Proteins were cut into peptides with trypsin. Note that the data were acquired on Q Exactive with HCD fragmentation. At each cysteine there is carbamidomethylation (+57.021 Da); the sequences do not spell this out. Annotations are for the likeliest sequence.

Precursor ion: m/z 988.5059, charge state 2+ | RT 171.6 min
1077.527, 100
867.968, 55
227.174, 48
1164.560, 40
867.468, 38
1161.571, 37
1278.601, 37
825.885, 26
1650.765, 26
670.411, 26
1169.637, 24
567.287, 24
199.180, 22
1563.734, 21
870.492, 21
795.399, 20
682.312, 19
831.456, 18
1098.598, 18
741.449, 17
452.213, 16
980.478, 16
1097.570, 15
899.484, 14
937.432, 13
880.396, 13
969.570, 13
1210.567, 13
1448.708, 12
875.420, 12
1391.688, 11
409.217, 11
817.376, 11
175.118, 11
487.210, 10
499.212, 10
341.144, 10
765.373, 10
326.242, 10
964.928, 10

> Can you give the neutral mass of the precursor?
From (m/z − 1.00728) × 2 we get 1974.997 Da.

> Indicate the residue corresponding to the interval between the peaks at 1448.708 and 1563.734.
Between the peaks lies a gap of 115.026, matching asparagine (N) with deamidation, for which the residue mass is 115.027.

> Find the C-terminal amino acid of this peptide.
R, that is, arginine.

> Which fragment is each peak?
175.118 = y1, 199.180 = a2, 227.174 = b2, 326.242 = b3, 409.217 = y3, 567.287 = y5, 682.312 = y6, 795.399 = y7, 817.376 = y16-NH3++, 825.885 = y16++, 875.420 = y17++, 899.484 = b9, 980.478 = y9, 1077.527 = y10, 1164.560 = y11, 1278.601 = y12, 1391.688 = y13, 1448.708 = y14, 1563.734 = y15, 1650.765 = y16

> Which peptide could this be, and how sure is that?
LLVSN[+0.9840]GLNSPGQLDSASFR
Est. probability: 0.99

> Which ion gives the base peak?
m/z 1077.527 represents y10, namely the last 10 residues (PGQLDSASFR), charge 1+.